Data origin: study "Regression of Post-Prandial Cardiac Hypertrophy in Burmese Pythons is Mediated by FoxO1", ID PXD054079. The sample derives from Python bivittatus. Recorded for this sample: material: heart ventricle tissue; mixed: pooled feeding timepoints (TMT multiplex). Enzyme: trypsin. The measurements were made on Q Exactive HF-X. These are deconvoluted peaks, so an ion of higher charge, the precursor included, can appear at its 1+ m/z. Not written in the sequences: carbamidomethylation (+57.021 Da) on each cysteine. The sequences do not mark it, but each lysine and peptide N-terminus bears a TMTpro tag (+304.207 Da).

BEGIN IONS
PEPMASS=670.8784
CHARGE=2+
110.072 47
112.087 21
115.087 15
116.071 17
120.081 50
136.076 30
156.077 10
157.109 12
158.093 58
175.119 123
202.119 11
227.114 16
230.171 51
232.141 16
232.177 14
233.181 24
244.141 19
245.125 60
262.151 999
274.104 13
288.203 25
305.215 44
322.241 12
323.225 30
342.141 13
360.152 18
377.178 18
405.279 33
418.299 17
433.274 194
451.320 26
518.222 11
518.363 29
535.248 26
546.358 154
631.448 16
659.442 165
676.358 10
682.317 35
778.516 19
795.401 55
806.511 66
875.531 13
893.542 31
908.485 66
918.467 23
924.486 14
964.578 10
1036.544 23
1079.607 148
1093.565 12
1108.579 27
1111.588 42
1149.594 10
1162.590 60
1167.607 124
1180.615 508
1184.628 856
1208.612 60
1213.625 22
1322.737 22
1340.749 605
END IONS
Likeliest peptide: QILFSADSR
Certainty: 0.99
Modified residues: only the fixed ones
Monoisotopic mass: 1339.7421 Da
Bond coverage: 8 of 8
Protein: Fructose-bisphosphate aldolase (ALDOC, A0A9F2RCU9)
Species: Python bivittatus
Precursor neutral mass: 1339.742 Da
Assigned peaks:
112.09  immonium R-17
120.08  immonium F
157.11  y1-18
158.09  y1-17
175.12  y1
244.14  y2-18
245.13  y2-17
262.15  y2
274.10  int SAD
305.22  whole tag
360.15  y3-17
377.18  y3
405.28  a1
433.27  b1
518.22  y5-17
518.36  a2
535.25  y5
546.36  b2
631.45  a3
659.44  b3
682.32  y6
778.52  a4
795.40  y7
806.51  b4
875.53  b5-18
893.54  b5
908.49  y8
964.58  b6
1079.61  b7
1340.75  prec